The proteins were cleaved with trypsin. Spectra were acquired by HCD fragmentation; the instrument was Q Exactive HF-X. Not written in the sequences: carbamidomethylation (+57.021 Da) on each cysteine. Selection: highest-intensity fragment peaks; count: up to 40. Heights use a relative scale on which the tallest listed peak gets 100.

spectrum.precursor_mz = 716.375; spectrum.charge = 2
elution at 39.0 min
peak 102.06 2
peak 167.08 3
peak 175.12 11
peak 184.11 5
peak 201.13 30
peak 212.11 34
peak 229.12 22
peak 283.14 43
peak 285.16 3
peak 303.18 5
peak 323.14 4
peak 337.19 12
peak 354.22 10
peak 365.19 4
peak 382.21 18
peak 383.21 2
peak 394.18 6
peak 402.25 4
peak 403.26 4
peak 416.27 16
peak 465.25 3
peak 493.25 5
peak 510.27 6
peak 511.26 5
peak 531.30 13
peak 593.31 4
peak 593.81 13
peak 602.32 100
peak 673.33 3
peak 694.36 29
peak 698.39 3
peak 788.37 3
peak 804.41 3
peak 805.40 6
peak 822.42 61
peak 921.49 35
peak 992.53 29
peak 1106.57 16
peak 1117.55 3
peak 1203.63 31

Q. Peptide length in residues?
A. The peptide is 12 residues long.

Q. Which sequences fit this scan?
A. VEPNAVQYDLQR, 0.99

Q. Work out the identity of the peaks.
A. immonium E (102.06), y1+ (175.12), internal-PN-CO (184.11), a2+ (201.13), internal-PN (212.11), b2+ (229.12), internal-PNA (283.14), internal-NAV (285.16), y2+ (303.18), internal-PNAV (382.21), y3+ (416.27), b5-H2O+ (493.25), internal-PNAVQ (510.27), b5+ (511.26), y4+ (531.30), y10-H2O++ (593.31), y10-NH3++ (593.81), y10++ (602.32), y5+ (694.36), y6-H2O+ (804.41), y6-NH3+ (805.40), y6+ (822.42), y7+ (921.49), y8+ (992.53), y9+ (1106.57), y10+ (1203.63)

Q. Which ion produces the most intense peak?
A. m/z 602.32 corresponds to y10++, i.e. the last 10 residues (PNAVQYDLQR), charge 2+.

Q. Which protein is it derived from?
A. NADH:ubiquinone reductase (non-electrogenic) (CKN69_03465, A0A2R7ZTK3, Carnobacterium divergens), residues 57 to 68 (not unique: other genes encoding it, 1).

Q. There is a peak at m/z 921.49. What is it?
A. mz=921.49; ion=y7+; description=the last 7 residues (VQYDLQR), charge 1+

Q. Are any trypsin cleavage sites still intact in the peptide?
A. It has none.